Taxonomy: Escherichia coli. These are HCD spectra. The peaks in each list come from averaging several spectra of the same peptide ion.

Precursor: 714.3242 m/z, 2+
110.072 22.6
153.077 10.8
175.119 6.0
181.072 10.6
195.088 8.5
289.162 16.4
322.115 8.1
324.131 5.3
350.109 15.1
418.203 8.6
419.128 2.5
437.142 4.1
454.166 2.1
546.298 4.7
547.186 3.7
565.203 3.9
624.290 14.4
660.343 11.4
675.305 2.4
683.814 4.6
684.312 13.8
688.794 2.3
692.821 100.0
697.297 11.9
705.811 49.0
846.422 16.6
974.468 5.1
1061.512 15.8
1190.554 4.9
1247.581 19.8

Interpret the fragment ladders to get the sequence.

Precursor m/z 714.3242, charge 2+, neutral mass 1426.634 Da.

In the y series, reading runs from the C-terminus and begins at water plus a proton (19.018):
y1 175.119: +156.101 = R
y2 289.162: +114.043 = N
y3 418.203: +129.041 = E
y4 546.298: +128.095 = K
y5 660.343: +114.045 = N
y6 846.422: +186.079 = W
y8 1061.512: +215.090 = possibly N + T, or Q + S (order not shown)
y9 1190.554: +129.042 = E
y10 1247.581: +57.027 = G
From the last y ion to the whole peptide (MH+): 180.06 = H with the terminal +43.01

b series, N-terminal end first, starting from the mass of a proton (1.007):
b1 181.072: +180.065 = H with the terminal +43.01
b 454.166: +273.094 = possibly S + W (order not shown)

Across the two ladders, b 454.166 to the complement of y 1061.512: 87.03 = S
Across the two ladders, b 454.166 to the complement of y 846.422: 128.06 = Q

For the matched peptide, (carb)-HGESQWNKENR, the calculated mass is 1426.634 Da.

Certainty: secure
Peak labels:
H immonium: 110.072
a1: 153.077
y1: 175.119
b1: 181.072
y2: 289.162
y3: 418.203
b4: 454.166
y4: 546.298
b5-NH3: 565.203
y10++: 624.290
y5: 660.343
prec-NH3++: 705.811
y6: 846.422
y8: 1061.512
y9: 1190.554
y10: 1247.581